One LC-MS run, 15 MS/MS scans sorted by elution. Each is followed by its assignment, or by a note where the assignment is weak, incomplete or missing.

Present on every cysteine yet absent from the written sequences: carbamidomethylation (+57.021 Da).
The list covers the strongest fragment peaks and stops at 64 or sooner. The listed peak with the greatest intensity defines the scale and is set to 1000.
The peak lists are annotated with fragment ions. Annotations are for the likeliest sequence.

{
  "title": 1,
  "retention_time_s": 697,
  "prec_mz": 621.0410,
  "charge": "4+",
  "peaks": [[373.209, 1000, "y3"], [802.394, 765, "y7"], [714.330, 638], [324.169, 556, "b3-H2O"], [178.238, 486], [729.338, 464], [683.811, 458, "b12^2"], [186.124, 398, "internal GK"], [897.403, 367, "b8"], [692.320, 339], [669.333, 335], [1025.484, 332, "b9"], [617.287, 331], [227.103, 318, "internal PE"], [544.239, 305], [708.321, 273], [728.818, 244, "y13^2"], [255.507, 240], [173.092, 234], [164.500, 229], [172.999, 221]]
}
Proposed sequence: [Formyl]-QGKPEEEAKPDEQGQDEGKPEK [outside chance]

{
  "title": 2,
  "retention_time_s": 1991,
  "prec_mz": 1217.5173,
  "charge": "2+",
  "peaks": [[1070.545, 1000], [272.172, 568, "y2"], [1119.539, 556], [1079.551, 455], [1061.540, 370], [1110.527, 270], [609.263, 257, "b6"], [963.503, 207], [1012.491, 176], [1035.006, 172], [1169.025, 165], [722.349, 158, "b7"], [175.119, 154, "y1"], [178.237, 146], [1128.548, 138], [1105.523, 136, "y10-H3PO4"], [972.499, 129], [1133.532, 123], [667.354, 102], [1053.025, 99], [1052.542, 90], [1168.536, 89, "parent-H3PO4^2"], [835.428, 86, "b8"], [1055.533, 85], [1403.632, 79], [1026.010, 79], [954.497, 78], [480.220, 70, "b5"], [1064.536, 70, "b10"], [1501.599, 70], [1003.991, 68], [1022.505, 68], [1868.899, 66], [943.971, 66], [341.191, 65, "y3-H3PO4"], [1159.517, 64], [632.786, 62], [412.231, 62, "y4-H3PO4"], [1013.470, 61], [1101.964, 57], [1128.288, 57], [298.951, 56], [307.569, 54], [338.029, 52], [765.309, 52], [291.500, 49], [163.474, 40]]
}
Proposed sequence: VDHGAEIITQS[Phospho]PS[Phospho]RSSVAS[Phospho]PR [outside chance]; or VDHGAEIITQS[Phospho]PSRS[Phospho]SVAS[Phospho]PR [outside chance]; or VDHGAEIITQS[Phospho]PSRSS[Phospho]VAS[Phospho]PR [outside chance]

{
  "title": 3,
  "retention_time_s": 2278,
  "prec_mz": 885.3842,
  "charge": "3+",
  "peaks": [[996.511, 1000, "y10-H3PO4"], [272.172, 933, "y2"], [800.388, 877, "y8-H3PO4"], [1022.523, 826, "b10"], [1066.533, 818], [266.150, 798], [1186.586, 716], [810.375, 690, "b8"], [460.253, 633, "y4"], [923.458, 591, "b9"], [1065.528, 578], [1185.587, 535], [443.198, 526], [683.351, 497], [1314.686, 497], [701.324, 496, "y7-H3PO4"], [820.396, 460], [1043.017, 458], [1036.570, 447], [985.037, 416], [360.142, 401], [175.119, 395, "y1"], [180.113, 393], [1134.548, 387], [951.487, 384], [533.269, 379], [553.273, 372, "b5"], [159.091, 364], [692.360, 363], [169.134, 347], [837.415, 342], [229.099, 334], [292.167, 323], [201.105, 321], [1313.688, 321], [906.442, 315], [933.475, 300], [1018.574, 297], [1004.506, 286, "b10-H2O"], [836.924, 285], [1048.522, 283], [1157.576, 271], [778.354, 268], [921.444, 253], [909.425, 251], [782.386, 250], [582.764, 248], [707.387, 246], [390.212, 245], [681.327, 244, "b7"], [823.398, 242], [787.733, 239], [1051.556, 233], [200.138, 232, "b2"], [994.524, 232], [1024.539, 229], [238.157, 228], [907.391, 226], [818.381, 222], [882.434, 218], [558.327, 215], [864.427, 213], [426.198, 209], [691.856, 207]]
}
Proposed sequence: AKTDHGAEIVY[Phospho]KS[Phospho]PVVS[Phospho]GDTSPR [favoured]

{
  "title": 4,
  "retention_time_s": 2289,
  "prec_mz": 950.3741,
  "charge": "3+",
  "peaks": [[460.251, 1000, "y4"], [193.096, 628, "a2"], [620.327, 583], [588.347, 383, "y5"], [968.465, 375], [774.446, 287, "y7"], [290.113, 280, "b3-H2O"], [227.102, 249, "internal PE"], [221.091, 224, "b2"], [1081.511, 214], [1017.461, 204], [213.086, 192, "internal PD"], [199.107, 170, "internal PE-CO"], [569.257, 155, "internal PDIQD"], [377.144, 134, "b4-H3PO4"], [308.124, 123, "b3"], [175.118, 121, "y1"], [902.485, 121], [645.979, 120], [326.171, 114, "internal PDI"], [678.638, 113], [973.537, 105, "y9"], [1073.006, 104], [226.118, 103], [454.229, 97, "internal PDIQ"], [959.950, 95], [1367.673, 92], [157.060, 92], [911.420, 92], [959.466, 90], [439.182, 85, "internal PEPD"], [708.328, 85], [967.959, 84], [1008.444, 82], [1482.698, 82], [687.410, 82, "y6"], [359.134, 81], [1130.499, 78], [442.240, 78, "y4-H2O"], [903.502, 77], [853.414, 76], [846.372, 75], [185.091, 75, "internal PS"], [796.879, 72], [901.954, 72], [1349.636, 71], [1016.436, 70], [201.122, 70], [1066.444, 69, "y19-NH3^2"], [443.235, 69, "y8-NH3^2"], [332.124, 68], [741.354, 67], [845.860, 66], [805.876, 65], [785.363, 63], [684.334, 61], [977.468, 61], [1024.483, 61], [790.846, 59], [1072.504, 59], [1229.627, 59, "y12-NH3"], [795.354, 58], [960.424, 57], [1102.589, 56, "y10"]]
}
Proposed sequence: GYSS[Phospho]PEPDIQDS[Phospho]S[Phospho]GSEAQSVKPSTR [outside chance]; or GYSSPEPDIQDS[Phospho]S[Phospho]GS[Phospho]EAQSVKPSTR [outside chance]; or GYSS[Phospho]PEPDIQDS[Phospho]SGS[Phospho]EAQSVKPSTR [outside chance]; or GYSS[Phospho]PEPDIQDSS[Phospho]GS[Phospho]EAQSVKPSTR [outside chance]

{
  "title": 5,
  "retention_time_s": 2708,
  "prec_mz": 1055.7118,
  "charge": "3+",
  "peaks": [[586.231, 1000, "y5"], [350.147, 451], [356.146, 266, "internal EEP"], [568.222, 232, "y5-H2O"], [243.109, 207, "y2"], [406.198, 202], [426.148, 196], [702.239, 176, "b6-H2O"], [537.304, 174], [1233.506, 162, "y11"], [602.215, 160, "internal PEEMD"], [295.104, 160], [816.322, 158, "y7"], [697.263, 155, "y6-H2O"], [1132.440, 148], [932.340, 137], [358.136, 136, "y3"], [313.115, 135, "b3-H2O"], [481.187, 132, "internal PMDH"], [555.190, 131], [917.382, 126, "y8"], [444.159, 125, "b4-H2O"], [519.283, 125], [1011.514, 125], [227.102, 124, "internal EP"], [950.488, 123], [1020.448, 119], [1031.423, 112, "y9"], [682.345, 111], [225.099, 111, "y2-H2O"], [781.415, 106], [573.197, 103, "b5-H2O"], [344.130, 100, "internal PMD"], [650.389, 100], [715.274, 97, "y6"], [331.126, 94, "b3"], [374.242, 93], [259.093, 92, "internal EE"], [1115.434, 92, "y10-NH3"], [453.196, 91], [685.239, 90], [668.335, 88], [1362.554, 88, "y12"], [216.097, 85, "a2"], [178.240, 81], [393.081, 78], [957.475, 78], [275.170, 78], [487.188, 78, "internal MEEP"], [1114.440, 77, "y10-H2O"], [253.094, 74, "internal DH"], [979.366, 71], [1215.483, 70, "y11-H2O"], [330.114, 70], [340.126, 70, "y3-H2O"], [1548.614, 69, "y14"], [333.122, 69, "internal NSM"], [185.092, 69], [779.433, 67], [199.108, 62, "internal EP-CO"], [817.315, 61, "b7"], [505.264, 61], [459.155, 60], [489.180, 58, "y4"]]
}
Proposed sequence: ENSMEEPEEMDS[Phospho]QDAETTNTTEPMDHS selected as M+1 [favoured]; or ENS[Phospho]MEEPEEMDSQDAETTNTTEPMDHS selected as M+1 [outside chance]

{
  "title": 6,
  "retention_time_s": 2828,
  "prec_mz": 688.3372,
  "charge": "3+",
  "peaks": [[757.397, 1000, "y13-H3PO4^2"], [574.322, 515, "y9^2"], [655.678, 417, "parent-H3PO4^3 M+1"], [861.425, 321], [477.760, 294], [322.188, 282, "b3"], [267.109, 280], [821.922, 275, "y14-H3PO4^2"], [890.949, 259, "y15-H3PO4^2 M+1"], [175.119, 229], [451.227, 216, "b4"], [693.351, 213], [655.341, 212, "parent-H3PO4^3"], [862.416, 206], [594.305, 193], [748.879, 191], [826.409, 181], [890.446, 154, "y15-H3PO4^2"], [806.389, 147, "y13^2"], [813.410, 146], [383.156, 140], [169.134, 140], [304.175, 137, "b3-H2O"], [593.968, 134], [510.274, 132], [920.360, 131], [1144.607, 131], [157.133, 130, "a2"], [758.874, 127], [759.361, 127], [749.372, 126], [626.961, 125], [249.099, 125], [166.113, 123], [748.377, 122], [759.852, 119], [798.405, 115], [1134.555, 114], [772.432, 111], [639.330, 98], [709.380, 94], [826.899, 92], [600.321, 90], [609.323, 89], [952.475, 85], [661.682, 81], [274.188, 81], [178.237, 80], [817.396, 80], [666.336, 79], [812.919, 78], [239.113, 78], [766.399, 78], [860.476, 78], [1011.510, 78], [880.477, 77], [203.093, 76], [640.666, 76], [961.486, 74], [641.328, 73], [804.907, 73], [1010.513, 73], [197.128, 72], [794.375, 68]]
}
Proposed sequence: AIHEPAES[Phospho]PREFFRPAK selected as M+1 [probable]

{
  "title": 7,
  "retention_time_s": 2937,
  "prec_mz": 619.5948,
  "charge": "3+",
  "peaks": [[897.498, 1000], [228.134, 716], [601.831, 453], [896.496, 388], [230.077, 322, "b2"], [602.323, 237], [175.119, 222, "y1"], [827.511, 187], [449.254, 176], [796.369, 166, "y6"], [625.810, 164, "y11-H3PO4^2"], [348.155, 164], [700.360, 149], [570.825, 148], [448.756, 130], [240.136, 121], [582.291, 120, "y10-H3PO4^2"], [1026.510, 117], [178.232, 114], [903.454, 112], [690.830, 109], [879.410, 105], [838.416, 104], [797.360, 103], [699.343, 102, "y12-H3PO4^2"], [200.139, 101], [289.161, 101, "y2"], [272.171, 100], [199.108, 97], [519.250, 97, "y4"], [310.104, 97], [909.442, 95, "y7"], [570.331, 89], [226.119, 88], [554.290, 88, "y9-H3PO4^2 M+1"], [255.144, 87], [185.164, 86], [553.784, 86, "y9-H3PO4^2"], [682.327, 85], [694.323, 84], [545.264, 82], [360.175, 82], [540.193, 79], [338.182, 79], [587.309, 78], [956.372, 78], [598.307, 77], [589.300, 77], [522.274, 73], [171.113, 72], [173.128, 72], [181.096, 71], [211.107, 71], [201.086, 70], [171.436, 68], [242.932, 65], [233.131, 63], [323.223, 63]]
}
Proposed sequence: DNMFSGS[Phospho]KINYTENR selected as M+1 [probable]

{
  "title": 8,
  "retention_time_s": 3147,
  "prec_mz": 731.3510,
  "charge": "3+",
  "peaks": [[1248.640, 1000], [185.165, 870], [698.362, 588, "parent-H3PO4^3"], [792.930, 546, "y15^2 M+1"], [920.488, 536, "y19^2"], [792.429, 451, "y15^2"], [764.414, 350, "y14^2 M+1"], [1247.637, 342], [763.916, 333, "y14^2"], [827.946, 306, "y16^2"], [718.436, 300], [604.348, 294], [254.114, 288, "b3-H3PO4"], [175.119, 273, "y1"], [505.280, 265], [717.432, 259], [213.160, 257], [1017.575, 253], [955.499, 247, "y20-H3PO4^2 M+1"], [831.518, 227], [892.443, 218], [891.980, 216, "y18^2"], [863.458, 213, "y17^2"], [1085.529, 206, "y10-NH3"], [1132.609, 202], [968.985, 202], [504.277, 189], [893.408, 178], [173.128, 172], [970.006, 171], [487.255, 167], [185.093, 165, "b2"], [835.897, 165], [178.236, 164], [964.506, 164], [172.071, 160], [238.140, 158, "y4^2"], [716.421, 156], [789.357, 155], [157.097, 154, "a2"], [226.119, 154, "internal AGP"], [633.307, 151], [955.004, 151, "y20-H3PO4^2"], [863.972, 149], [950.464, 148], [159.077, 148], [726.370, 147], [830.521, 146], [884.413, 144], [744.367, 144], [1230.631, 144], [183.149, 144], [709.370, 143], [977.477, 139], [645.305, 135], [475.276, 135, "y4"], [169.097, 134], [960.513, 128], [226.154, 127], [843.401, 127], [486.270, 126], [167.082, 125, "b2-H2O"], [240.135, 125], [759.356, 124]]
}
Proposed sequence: SPS[Phospho]GGAAGPLLTPSQSLDGSRR selected as M+1 [uncertain]; or S[Phospho]PSGGAAGPLLTPSQSLDGSRR selected as M+1 [outside chance]

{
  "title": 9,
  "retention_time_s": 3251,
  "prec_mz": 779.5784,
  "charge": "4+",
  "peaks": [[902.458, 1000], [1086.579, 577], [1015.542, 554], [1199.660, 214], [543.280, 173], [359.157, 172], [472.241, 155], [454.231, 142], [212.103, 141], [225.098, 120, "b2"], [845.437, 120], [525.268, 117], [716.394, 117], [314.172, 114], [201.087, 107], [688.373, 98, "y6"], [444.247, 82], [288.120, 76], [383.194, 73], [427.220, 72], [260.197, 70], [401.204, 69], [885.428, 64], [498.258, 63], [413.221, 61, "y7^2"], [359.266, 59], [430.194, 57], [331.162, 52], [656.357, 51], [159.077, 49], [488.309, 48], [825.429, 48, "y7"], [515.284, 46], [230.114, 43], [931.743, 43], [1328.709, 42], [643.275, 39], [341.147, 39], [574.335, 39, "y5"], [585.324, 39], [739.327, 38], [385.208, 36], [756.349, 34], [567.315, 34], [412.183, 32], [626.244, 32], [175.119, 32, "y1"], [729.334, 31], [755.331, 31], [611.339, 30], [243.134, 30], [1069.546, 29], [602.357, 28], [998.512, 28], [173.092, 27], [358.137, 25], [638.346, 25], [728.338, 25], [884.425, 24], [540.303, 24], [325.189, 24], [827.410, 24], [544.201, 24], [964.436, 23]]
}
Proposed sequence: SHS[Phospho]ANDSEEFFREDDSGADLHNATNLR selected as M+1 [outside chance]; or SHSANDSEEFFREDDS[Phospho]GADLHNATNLR selected as M+1 [outside chance]; or SHSANDS[Phospho]EEFFREDDSGADLHNATNLR selected as M+1 [outside chance]

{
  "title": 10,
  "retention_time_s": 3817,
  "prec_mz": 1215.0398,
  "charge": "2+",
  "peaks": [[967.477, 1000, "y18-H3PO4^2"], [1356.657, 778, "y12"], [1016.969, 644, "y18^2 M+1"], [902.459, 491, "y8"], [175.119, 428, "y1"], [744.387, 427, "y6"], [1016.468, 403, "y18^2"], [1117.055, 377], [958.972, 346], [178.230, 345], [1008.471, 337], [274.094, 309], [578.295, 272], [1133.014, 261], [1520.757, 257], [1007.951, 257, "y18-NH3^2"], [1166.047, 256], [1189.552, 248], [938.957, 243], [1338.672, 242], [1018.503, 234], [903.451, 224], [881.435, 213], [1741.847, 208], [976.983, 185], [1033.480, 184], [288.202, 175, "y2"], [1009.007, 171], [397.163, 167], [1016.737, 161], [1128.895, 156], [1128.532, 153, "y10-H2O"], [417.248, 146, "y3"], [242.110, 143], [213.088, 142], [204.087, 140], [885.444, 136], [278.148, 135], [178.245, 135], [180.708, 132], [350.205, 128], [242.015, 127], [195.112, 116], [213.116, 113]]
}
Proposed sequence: S[Phospho]KTPPSNLS[Phospho]PIEDASPTEELR selected as M+1 [uncertain]; or SKT[Phospho]PPSNLS[Phospho]PIEDASPTEELR selected as M+1 [outside chance]; or S[Phospho]KTPPS[Phospho]NLSPIEDASPTEELR selected as M+1 [outside chance]

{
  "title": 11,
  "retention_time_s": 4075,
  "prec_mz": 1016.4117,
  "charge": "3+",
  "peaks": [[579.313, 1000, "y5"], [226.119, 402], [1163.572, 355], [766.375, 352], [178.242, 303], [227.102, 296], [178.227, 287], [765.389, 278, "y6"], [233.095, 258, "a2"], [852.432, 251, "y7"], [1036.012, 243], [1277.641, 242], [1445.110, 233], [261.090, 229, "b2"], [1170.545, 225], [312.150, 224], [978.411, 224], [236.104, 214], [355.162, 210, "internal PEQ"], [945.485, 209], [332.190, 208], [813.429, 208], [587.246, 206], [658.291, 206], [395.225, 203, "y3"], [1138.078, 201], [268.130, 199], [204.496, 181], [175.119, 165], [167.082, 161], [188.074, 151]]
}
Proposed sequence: MESTEENEDRLATS[Phospho]S[Phospho]PEQSWPSTFK selected as M+1 [outside chance]; or MES[Phospho]TEENEDRLATSS[Phospho]PEQSWPSTFK selected as M+1 [outside chance]; or MEST[Phospho]EENEDRLATSS[Phospho]PEQSWPSTFK selected as M+1 [outside chance]; or MESTEENEDRLAT[Phospho]SS[Phospho]PEQSWPSTFK selected as M+1 [outside chance]

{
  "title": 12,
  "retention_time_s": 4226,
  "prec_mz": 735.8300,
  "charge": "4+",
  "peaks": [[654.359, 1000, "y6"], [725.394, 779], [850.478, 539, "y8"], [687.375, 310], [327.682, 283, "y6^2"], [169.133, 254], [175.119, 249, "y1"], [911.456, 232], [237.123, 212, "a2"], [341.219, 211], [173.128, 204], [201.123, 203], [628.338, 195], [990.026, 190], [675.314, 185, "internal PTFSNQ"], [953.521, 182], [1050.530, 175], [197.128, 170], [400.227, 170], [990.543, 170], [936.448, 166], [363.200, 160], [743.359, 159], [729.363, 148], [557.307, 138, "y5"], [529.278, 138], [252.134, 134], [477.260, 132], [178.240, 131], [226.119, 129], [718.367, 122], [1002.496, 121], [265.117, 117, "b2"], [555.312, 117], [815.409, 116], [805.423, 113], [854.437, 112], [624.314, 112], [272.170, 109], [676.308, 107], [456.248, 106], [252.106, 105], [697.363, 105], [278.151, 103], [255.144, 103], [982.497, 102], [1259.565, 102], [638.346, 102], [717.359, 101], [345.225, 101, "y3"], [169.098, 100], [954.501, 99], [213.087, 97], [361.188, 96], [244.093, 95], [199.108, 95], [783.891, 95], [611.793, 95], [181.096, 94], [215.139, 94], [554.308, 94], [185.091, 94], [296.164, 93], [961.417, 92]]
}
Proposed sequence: TYET[Phospho]PPPS[Phospho]PGLDPTFSNQPVPPDAVR selected as M+1 [outside chance]; or TYET[Phospho]PPPSPGLDPTFS[Phospho]NQPVPPDAVR selected as M+1 [outside chance]; or TYETPPPS[Phospho]PGLDPTFS[Phospho]NQPVPPDAVR selected as M+1 [outside chance]

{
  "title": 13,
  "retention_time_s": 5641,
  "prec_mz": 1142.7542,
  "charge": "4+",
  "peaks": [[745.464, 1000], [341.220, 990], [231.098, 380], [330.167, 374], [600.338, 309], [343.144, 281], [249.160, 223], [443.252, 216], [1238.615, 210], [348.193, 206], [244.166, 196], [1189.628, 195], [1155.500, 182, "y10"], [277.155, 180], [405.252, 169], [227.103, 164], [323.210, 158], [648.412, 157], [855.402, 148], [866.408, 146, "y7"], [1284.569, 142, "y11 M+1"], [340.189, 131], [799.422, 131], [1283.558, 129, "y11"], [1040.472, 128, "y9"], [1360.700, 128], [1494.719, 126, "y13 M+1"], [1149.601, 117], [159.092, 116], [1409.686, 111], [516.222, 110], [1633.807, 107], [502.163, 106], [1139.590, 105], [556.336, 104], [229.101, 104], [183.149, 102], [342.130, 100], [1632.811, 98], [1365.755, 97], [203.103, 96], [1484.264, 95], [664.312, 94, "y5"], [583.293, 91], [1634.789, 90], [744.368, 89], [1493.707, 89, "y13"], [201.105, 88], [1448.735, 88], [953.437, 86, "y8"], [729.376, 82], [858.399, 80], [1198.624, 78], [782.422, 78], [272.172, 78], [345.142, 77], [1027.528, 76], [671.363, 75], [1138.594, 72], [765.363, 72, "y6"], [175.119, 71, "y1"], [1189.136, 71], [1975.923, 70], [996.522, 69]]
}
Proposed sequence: EIAS[Phospho]PSS[Phospho]PVKVEVTITDQALESMPEDCPIQDSSTTMQTER selected as M+1 [outside chance]; or EIAS[Phospho]PS[Phospho]SPVKVEVTITDQALESMPEDCPIQDSSTTMQTER selected as M+1 [outside chance]; or EIASPS[Phospho]S[Phospho]PVKVEVTITDQALESMPEDCPIQDSSTTMQTER selected as M+1 [outside chance]

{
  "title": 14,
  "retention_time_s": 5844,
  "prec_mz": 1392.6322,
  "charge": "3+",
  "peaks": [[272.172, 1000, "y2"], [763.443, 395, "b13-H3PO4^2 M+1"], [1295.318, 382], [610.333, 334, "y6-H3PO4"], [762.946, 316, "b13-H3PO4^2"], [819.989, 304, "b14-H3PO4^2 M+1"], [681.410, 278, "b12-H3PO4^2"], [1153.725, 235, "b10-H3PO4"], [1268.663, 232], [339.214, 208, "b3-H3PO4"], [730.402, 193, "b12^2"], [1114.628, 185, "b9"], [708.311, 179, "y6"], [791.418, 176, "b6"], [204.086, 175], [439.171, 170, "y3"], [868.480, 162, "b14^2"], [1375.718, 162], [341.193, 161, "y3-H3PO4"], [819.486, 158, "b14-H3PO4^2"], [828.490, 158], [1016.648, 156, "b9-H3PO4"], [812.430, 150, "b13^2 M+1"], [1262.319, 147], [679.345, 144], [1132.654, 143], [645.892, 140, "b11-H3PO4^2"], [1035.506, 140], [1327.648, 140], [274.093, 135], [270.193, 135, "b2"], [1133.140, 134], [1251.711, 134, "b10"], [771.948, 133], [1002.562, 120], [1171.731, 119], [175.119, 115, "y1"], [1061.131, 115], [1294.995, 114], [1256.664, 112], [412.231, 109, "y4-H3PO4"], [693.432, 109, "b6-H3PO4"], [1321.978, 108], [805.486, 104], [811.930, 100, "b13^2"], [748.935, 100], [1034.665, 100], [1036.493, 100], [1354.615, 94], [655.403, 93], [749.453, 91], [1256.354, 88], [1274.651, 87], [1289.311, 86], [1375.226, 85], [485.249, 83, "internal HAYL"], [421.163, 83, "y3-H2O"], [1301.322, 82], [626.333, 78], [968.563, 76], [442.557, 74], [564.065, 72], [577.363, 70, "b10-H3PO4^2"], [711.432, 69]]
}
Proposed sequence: RLS[Phospho]LQLPILHHAYLPSIGGVDASCVS[Phospho]PCVS[Phospho]PTAS[Phospho]PR [uncertain]; or RLS[Phospho]LQLPILHHAYLPSIGGVDAS[Phospho]CVSPCVS[Phospho]PTAS[Phospho]PR [outside chance]; or RLS[Phospho]LQLPILHHAYLPS[Phospho]IGGVDASCVSPCVS[Phospho]PTAS[Phospho]PR [outside chance]

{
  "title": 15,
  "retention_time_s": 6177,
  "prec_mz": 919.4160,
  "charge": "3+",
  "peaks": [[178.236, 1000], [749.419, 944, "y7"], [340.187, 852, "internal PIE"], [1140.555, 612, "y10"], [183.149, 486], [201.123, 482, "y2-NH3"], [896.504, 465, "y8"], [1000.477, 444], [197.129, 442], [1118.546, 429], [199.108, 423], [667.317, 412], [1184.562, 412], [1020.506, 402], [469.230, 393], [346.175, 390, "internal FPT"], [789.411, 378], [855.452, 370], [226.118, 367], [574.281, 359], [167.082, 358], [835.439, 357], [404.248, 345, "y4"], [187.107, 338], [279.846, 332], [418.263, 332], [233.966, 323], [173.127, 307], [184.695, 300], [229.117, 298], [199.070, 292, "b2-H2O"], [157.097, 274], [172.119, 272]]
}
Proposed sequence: ESETFSDSS[Phospho]PIEIIDEFPTFVSAK selected as M+1 [outside chance]; or ES[Phospho]ETFSDSSPIEIIDEFPTFVSAK selected as M+1 [outside chance]; or ESETFS[Phospho]DSSPIEIIDEFPTFVSAK selected as M+1 [outside chance]; or ESET[Phospho]FSDSSPIEIIDEFPTFVSAK selected as M+1 [outside chance]

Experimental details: Species: Mus musculus. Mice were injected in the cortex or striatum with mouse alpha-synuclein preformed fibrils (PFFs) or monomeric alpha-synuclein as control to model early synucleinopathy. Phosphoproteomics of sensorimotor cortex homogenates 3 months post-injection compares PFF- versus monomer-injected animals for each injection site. Sample conditions: strain: C57; material: sensorimotor cortex homogenate; treatment: alpha-synuclein preformed fibrils; time: 3 months post-injection; extract: phosphopeptide enrichment (PolyMAC). The proteins had been digested by trypsin. MS instrument: Orbitrap Fusion Lumos | fragmentation: HCD.